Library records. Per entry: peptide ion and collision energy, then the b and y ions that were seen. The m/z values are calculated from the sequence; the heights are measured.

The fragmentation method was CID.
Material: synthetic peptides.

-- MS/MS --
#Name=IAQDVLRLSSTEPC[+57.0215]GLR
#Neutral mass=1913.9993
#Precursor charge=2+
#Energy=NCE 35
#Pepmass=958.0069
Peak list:
288.203: 1 (y2)
313.187: 1 (b3)
345.224: 2 (y3)
428.214: 5 (b4)
455.279: 1 (b8^2+)
460.219: 1 (y8^2+)
505.255: 1 (y4)
527.282: 2 (b5)
542.311: 3 (b10^2+)
560.277: 1 (y10^2+)
602.308: 74 (y5)
638.327: 2 (y11^2+)
640.366: 2 (b6)
657.357: 1 (b12^2+)
694.869: 4 (y12^2+)
705.883: 1 (b13^2+)
731.350: 5 (y6)
744.404: 100 (y13^2+)
796.468: 10 (b7)
801.917: 8 (y14^2+)
814.409: 3 (b15^2+)
832.398: 6 (y7)
865.946: 4 (y15^2+)
870.951: 2 (b16^2+)
901.465: 7 (y16^2+)
909.552: 9 (b8)
919.430: 14 (y8)
996.584: 6 (b9)
1006.462: 21 (y9)
1083.616: 4 (b10)
1119.546: 22 (y10)
1184.663: 7 (b11)
1275.647: 1 (y11)
1313.706: 89 (b12)
1388.731: 1 (y12)
1410.759: 1 (b13)
1487.800: 1 (y13)
1570.789: 2 (b14)
1602.827: 1 (y14)
1627.811: 2 (b15)
1740.895: 10 (b16)

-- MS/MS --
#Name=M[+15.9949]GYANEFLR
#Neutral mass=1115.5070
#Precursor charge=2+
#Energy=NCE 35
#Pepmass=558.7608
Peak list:
175.119: 8 (y1)
205.064: 12 (b2)
288.203: 11 (y2)
368.127: 47 (b3)
375.201: 2 (y6^2+)
435.271: 25 (y3)
439.165: 9 (b4)
456.732: 6 (y7^2+)
485.243: 1 (y8^2+)
553.208: 1 (b5)
564.314: 9 (y4)
678.357: 42 (y5)
682.250: 5 (b6)
749.394: 100 (y6)
829.319: 2 (b7)
912.457: 20 (y7)
942.403: 6 (b8)
969.479: 8 (y8)

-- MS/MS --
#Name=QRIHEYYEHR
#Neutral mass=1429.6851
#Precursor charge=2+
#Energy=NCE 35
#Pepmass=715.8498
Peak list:
285.167: 8 (b2)
312.178: 54 (y2)
384.177: 2 (y5^2+)
398.251: 1 (b3)
414.212: 1 (b6^2+)
441.220: 4 (y3)
495.743: 3 (b7^2+)
517.228: 4 (y7^2+)
535.310: 10 (b4)
560.265: 3 (b8^2+)
604.284: 3 (y4)
651.821: 15 (y9^2+)
664.353: 33 (b5)
767.347: 47 (y5)
827.416: 5 (b6)
896.390: 4 (y6)
990.479: 8 (b7)
1033.449: 6 (y7)
1119.522: 100 (b8)
1146.533: 15 (y8)
1256.581: 37 (b9)

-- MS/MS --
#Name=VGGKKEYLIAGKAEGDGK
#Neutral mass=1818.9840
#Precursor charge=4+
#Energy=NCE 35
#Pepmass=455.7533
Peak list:
147.113: 1 (y1)
157.097: 2 (b2)
157.441: 2 (b5^3+)
160.084: 1 (y3^2+)
200.455: 1 (b6^3+)
204.134: 23 (y2)
214.119: 1 (b3)
235.457: 1 (y7^3+)
235.658: 1 (b5^2+)
253.116: 1 (y5^2+)
254.464: 1 (y8^3+)
254.810: 1 (b7^3+)
278.143: 1 (y9^3+)
288.635: 2 (y6^2+)
300.179: 1 (b6^2+)
315.838: 3 (y10^3+)
319.161: 1 (y3)
330.199: 1 (b9^3+)
342.214: 1 (b4)
352.682: 1 (y7^2+)
353.533: 1 (y11^3+)
353.878: 1 (b10^3+)
372.885: 1 (b11^3+)
376.183: 5 (y4)
381.193: 8 (y8^2+)
381.711: 6 (b7^2+)
407.887: 3 (y12^3+)
415.584: 2 (b12^3+)
416.712: 32 (y9^2+)
438.253: 16 (b8^2+)
439.263: 4 (b13^3+)
470.309: 2 (b5)
473.254: 26 (y10^2+)
482.277: 3 (b14^3+)
493.600: 2 (y14^3+)
494.795: 20 (b9^2+)
501.284: 2 (b15^3+)
505.225: 4 (y5)
529.796: 13 (y11^2+)
530.313: 13 (b10^2+)
536.298: 2 (y15^3+)
558.633: 8 (b17^3+)
574.312: 100 (y17^3+)
576.262: 9 (y6)
599.351: 3 (b6)
611.327: 4 (y12^2+)
622.872: 8 (b12^2+)
658.390: 1 (b13^2+)
675.849: 2 (y13^2+)
704.357: 2 (y7)
722.912: 1 (b14^2+)
739.896: 1 (y14^2+)
751.422: 1 (b15^2+)
761.379: 3 (y8)
762.414: 4 (b7)
803.944: 1 (y15^2+)
808.936: 1 (b16^2+)
832.416: 4 (y9)
832.454: 4 (y16^2+)
875.499: 4 (b8)
945.500: 1 (y10)
988.583: 1 (b9)
1058.584: 1 (y11)
1059.620: 1 (b10)
1116.641: 1 (b11)

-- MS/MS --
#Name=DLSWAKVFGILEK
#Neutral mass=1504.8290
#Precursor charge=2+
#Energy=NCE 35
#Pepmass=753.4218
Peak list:
229.118: 4 (b2)
276.155: 7 (y2)
316.150: 7 (b3)
351.184: 1 (b6^2+)
389.239: 23 (y3)
403.245: 1 (y7^2+)
467.292: 4 (y8^2+)
474.253: 2 (b8^2+)
502.230: 10 (b4)
502.324: 10 (y4)
502.764: 10 (b9^2+)
559.306: 27 (b10^2+)
559.345: 27 (y5)
573.267: 14 (b5)
595.850: 42 (y10^2+)
615.848: 2 (b11^2+)
639.366: 100 (y11^2+)
695.908: 96 (y12^2+)
701.362: 5 (b6)
706.413: 55 (y6)
800.430: 23 (b7)
805.482: 61 (y7)
933.577: 64 (y8)
947.499: 14 (b8)
1004.520: 77 (b9)
1004.614: 77 (y9)
1117.604: 25 (b10)
1190.693: 16 (y10)
1230.688: 14 (b11)
1277.725: 13 (y11)
1359.731: 15 (b12)
1390.809: 1 (y12)

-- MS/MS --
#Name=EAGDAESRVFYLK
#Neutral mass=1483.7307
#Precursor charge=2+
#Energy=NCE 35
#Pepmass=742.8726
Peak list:
258.108: 1 (b3)
260.197: 16 (y2)
373.135: 4 (b4)
413.253: 1 (y6^2+)
423.260: 19 (y3)
444.173: 4 (b5)
456.769: 10 (y7^2+)
458.212: 2 (b9^2+)
521.290: 1 (y8^2+)
531.746: 5 (b10^2+)
556.809: 100 (y9^2+)
570.329: 19 (y4)
573.215: 5 (b6)
613.278: 11 (b11^2+)
614.322: 8 (y10^2+)
642.833: 30 (y11^2+)
660.247: 1 (b7)
669.397: 14 (y5)
669.820: 14 (b12^2+)
678.351: 64 (y12^2+)
816.348: 11 (b8)
825.498: 5 (y6)
912.530: 33 (y7)
915.417: 19 (b9)
1041.573: 13 (y8)
1062.485: 41 (b10)
1112.610: 19 (y9)
1225.548: 48 (b11)
1227.637: 4 (y10)
1284.658: 6 (y11)
1338.632: 52 (b12)
1355.695: 1 (y12)

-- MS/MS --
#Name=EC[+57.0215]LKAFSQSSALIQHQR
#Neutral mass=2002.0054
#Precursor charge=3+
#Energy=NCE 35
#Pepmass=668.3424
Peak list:
220.622: 2 (y3^2+)
266.133: 2 (b4^2+)
290.081: 9 (b2)
303.178: 21 (y2)
341.193: 7 (y5^2+)
375.186: 1 (b6^2+)
397.735: 15 (y6^2+)
403.165: 10 (b3)
418.702: 4 (b7^2+)
433.254: 13 (y7^2+)
440.236: 47 (y3)
476.770: 18 (y8^2+)
482.731: 2 (b8^2+)
520.286: 12 (y9^2+)
526.247: 7 (b9^2+)
531.260: 10 (b4)
568.295: 100 (y4)
584.315: 25 (y10^2+)
602.297: 17 (b5)
605.282: 18 (b11^2+)
627.831: 33 (y11^2+)
681.379: 91 (y5)
701.365: 56 (y12^2+)
718.366: 11 (b13^2+)
736.884: 94 (y13^2+)
749.365: 8 (b6)
782.395: 2 (b14^2+)
794.463: 59 (y6)
800.931: 68 (y14^2+)
836.397: 11 (b7)
850.925: 19 (b15^2+)
857.473: 46 (y15^2+)
865.500: 25 (y7)
914.954: 16 (b16^2+)
937.489: 7 (y16^2+)
952.532: 18 (y8)
964.456: 5 (b8)
1039.564: 5 (y9)
1051.488: 2 (b9)
1138.520: 2 (b10)
1209.557: 5 (b11)
1254.655: 1 (y11)
1322.641: 8 (b12)
1401.723: 1 (y12)
1435.725: 1 (b13)

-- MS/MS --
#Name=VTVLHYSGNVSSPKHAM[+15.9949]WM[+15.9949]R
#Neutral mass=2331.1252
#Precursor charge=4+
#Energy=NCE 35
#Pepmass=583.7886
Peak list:
175.119: 1 (y1)
201.123: 6 (b2)
254.620: 1 (y3^2+)
275.671: 1 (b5^2+)
288.460: 1 (y6^3+)
300.192: 2 (b3)
322.154: 1 (y2)
328.138: 1 (y4^2+)
357.203: 1 (b6^2+)
363.509: 3 (y8^3+)
363.657: 3 (y5^2+)
392.520: 2 (y9^3+)
400.719: 4 (b7^2+)
413.276: 2 (b4)
421.530: 8 (y10^3+)
429.229: 1 (b8^2+)
432.186: 7 (y6^2+)
454.553: 9 (y11^3+)
486.251: 12 (b9^2+)
490.596: 2 (b14^3+)
492.568: 6 (y12^3+)
496.234: 2 (y7^2+)
508.234: 6 (y3)
535.785: 14 (b10^2+)
544.760: 20 (y8^2+)
550.335: 6 (b5)
559.962: 4 (b16^3+)
588.276: 2 (y9^2+)
594.940: 6 (y15^3+)
622.817: 11 (b12^2+)
631.792: 100 (y10^2+)
655.269: 2 (y4)
678.321: 37 (y17^3+)
681.326: 12 (y11^2+)
711.344: 59 (y18^3+)
713.398: 3 (b6)
726.306: 4 (y5)
735.391: 2 (b14^2+)
738.348: 6 (y12^2+)
745.026: 59 (y19^3+)
766.858: 5 (y13^2+)
800.430: 4 (b7)
803.920: 1 (b15^2+)
810.375: 5 (y14^2+)
839.439: 2 (b16^2+)
857.452: 3 (b8)
863.365: 4 (y6)
891.906: 8 (y15^2+)
960.436: 1 (y16^2+)
971.495: 18 (b9)
1005.996: 1 (b18^2+)
1016.978: 1 (y17^2+)
1070.563: 3 (b10)
1079.514: 1 (b19^2+)
1088.513: 1 (y8)
1157.595: 1 (b11)
1244.627: 1 (b12)

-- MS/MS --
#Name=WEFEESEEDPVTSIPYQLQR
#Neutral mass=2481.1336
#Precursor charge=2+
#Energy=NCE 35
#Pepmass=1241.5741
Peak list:
416.262: 2 (y3)
463.198: 1 (b3)
544.320: 1 (y4)
592.240: 2 (b4)
651.364: 1 (y11^2+)
707.383: 2 (y5)
708.878: 1 (y12^2+)
721.283: 2 (b5)
773.399: 1 (y13^2+)
804.436: 100 (y6)
808.315: 1 (b6)
881.436: 1 (y15^2+)
917.520: 8 (y7)
937.357: 1 (b7)
1004.552: 16 (y8)
1066.400: 3 (b8)
1105.600: 20 (y9)
1148.534: 2 (y19^2+)
1181.427: 15 (b9)
1204.668: 1 (y10)
1301.721: 27 (y11)
1377.548: 7 (b11)
1416.748: 11 (y12)
1478.596: 4 (b12)
1545.791: 5 (y13)
1565.628: 3 (b13)
1674.833: 2 (y14)
1678.712: 22 (b14)
1761.865: 2 (y15)
1775.765: 1 (b15)
1890.908: 1 (y16)

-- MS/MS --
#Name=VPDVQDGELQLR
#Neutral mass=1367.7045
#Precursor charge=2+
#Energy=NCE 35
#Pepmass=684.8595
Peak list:
197.128: 1 (b2)
288.203: 5 (y2)
312.155: 13 (b3)
358.208: 1 (y6^2+)
411.224: 8 (b4)
416.262: 5 (y3)
479.751: 2 (y8^2+)
529.285: 14 (y9^2+)
529.346: 14 (y4)
539.282: 6 (b5)
586.799: 1 (y10^2+)
635.325: 100 (y11^2+)
654.309: 19 (b6)
658.388: 3 (y5)
711.331: 1 (b7)
715.410: 34 (y6)
830.437: 30 (y7)
840.373: 4 (b8)
953.457: 2 (b9)
958.495: 35 (y8)
1057.564: 11 (y9)
1081.516: 2 (b10)
1172.591: 15 (y10)
1194.600: 2 (b11)
1269.643: 2 (y11)

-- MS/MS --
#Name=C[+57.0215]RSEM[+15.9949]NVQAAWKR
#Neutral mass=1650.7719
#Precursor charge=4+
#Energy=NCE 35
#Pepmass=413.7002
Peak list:
159.073: 3 (b2^2+)
175.119: 7 (y1)
187.448: 5 (y4^3+)
202.589: 2 (b3^2+)
211.127: 3 (y5^3+)
245.150: 2 (y3^2+)
267.110: 12 (b4^2+)
280.669: 2 (y4^2+)
303.214: 3 (y2)
316.187: 7 (y5^2+)
317.139: 11 (b2)
324.851: 5 (y8^3+)
340.628: 65 (b5^2+)
373.862: 41 (y9^3+)
380.217: 56 (y6^2+)
397.650: 100 (b6^2+)
404.171: 16 (b3)
429.751: 41 (y7^2+)
447.184: 18 (b7^2+)
486.772: 79 (y8^2+)
489.293: 14 (y3)
493.227: 1 (b12^3+)
511.213: 5 (b8^2+)
533.214: 23 (b4)
546.732: 13 (b9^2+)
560.290: 21 (y9^2+)
560.330: 21 (y4)
582.250: 8 (b10^2+)
631.367: 3 (y5)
668.327: 4 (y11^2+)
675.290: 1 (b11^2+)
680.249: 7 (b5)
739.337: 1 (b12^2+)
746.378: 1 (y12^2+)
759.426: 3 (y6)
794.292: 4 (b6)
858.494: 1 (y7)
893.360: 1 (b7)